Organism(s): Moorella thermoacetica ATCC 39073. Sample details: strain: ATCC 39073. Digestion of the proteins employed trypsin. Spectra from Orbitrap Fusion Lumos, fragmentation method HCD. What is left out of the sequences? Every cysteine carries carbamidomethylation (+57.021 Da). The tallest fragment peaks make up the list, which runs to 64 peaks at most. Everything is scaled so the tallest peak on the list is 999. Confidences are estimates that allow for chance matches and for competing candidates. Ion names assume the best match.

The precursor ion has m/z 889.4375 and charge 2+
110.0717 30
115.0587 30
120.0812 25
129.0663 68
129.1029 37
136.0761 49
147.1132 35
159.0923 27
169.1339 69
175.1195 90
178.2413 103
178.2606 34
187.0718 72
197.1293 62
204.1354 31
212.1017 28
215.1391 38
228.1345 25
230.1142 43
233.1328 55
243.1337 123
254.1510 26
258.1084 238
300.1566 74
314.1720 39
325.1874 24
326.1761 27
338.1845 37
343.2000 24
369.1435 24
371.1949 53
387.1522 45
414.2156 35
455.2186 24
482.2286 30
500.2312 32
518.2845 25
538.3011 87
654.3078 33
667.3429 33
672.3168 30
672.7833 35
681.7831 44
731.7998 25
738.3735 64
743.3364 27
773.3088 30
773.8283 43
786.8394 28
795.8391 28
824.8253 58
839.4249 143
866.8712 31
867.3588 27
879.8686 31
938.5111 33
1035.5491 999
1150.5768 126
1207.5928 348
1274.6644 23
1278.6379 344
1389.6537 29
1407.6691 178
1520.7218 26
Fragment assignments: 175.1195 (y(1)); 338.1845 (y(2)); 538.3011 (y(4)); 667.3429 (y(5)); 738.3735 (y(6)); 839.4249 (y(7)); 938.5111 (y(8)); 1035.5491 (y(9)); 518.2845 (y(9)++); 1150.5768 (y(10)); 1207.5928 (y(11)); 1278.6379 (y(12)); 1407.6691 (y(13)); 129.0663 (b(2)); 258.1084 (b(3)); 371.1949 (b(4)); 500.2312 (b(5)); 1389.6537 (y(13)-H2O); 482.2286 (b(5)-H2O); 230.1142 (a(3)); 343.2000 (a(4)); 169.1339 (int(PV-CO)); 187.0718 (int(GE)); 197.1293 (int(PV)); 215.1391 (int(EL-CO)); 243.1337 (int(EL)); 300.1566 (int(GEL)); 314.1720 (int(LEA)); 136.0761 (Imm-Y)
Peptide call: AGELEAGDPVTAESLYR
Estimated confidence: near certain, 99%
Next best: -
Elemental formula: C76H120N20O29
Share of listed intensity explained: 75%
Source protein: Copper amine oxidase-like protein (Moth_2073, Q2RGS1)
Taxon: Moorella thermoacetica
Order taken from the database: A1-G2, S14-L15